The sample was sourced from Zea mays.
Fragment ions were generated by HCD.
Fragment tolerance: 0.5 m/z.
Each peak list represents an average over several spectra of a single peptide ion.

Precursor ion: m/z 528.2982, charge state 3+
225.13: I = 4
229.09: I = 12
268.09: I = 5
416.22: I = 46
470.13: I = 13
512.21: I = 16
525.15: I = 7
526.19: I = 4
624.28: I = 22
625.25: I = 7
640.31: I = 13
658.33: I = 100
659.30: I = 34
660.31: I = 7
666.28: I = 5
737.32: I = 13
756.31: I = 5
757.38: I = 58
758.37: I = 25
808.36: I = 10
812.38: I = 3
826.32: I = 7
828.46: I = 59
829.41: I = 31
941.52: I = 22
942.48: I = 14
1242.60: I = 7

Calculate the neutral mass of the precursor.
Result 1581.873 Da; calc: (m/z − 1.00728) × 3.

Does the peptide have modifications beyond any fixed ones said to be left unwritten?
None.

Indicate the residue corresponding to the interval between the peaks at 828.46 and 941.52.
Spacing 113.06 -> leucine or isoleucine (L/I), residue mass 113.08.

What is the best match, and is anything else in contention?
ATAPSDVLAVELLQR
Estimated probability: 99%
Lower-ranked matches: n/a

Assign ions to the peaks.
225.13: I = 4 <none>
229.09: I = 12 <none>
268.09: I = 5 <none>
416.22: I = 46 <y3+>
470.13: I = 13 <none>
512.21: I = 16 <none>
525.15: I = 7 <b6-H2O+>
526.19: I = 4 <none>
624.28: I = 22 <b7-H2O+>
625.25: I = 7 <b7-H2O+ iso1>
640.31: I = 13 <y5-H2O+>
658.33: I = 100 <y5+>
659.30: I = 34 <y5+ iso1>
660.31: I = 7 <none>
666.28: I = 5 <none>
737.32: I = 13 <b8-H2O+>
756.31: I = 5 <y14++>
757.38: I = 58 <y6+>
758.37: I = 25 <y6+ iso1>
808.36: I = 10 <b9-H2O+>
812.38: I = 3 <none>
826.32: I = 7 <b9+>
828.46: I = 59 <y7+>
829.41: I = 31 <y7+ iso1>
941.52: I = 22 <y8+>
942.48: I = 14 <y8+ iso1>
1242.60: I = 7 <y11+>